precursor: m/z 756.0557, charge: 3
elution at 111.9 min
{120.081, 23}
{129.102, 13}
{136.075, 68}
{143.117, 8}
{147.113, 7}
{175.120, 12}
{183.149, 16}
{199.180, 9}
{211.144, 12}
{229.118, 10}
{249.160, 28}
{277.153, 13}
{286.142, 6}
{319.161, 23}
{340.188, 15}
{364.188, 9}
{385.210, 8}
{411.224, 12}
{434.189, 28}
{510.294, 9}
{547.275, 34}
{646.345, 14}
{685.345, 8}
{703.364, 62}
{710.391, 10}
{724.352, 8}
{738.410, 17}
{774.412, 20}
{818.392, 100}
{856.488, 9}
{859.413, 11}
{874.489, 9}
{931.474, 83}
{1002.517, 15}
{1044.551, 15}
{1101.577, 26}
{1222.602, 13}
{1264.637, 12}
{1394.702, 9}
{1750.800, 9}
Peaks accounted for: 147.113 = y1+ +K; 319.161 = y3+ +GD; 434.189 = y4+ +D; 547.275 = y5+ +I; 646.345 = y6+ +V; 818.392 = y8+ +DG; 931.474 = y9+ +I; 1044.551 = y10+ +I; 1101.577 = y11+ +G; 1264.637 = y12+ +Y; 277.153 = b2+ +YL; 364.188 = b3+ +S; 703.364 = b6+ +PIE; 774.412 = b7+ +A; 1002.517 = b9+ +VE; 1222.602 = b11+ +YG; 129.102 = y1-H2O+; 685.345 = b6-H2O+; 249.160 = a2+; 183.149 = int PI-CO; 211.144 = int PI; 229.118 = int VE; 286.142 = int IDG; 340.188 = int PIE; 385.210 = int IDGV; 411.224 = int PIEA; 510.294 = int PIEAV; 136.075 = imm. Y
Peptide call: YLSPIEAVEYGIIDGVIDGDK - almost certain
Modifications: none
Molecular formula: C103H160N22O35
Precursor error: +1.6 ppm
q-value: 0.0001
Observed mass: 2265.145 Da
Stretches of unproven order: Y1-L2, P4-E6, V8-E9, D14-G15, G19-D20

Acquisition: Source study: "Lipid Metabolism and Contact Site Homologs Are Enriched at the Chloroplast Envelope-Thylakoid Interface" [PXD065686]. The biological material was derived from Lathyrus oleraceus. Sample details: material: chloroplast membrane fraction; extract: sucrose gradient membrane fraction, in-gel tryptic digest. The enzyme used for digestion was trypsin. Source instrument: Orbitrap Eclipse.